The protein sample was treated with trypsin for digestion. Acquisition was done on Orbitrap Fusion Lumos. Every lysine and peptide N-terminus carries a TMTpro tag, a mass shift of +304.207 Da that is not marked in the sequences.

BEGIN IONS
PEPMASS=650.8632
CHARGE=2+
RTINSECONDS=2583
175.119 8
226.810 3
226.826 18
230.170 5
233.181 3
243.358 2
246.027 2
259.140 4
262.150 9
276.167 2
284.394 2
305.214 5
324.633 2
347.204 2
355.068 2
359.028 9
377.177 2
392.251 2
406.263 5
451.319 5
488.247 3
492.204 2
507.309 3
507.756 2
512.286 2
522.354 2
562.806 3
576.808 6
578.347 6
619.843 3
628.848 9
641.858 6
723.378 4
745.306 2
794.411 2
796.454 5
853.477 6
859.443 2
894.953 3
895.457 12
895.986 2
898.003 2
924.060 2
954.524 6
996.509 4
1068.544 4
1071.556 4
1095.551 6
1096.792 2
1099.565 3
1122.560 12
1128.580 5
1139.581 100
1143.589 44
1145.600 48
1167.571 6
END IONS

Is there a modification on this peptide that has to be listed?
No reportable modification.

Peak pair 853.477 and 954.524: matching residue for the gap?
A gap of 101.047 fits threonine (T), residue mass 101.048.

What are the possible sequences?
#1 TTAAFGTATR | high

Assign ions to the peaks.
y1 = 175.119, y2-NH3 = 259.140, y2 = 276.167, intact tag = 305.214, y3 = 347.204, b1 = 406.263, y5-NH3 = 488.247, b2 = 507.309, b3 = 578.347, precursor-H2O++ = 641.858, y7 = 723.378, y8 = 794.411, b5 = 796.454, b6 = 853.477, y9 = 895.457, b7 = 954.524

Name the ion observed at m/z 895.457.
m/z 895.457 is assigned as y9, that is, the last 9 residues (TAAFGTATR), charge 1+.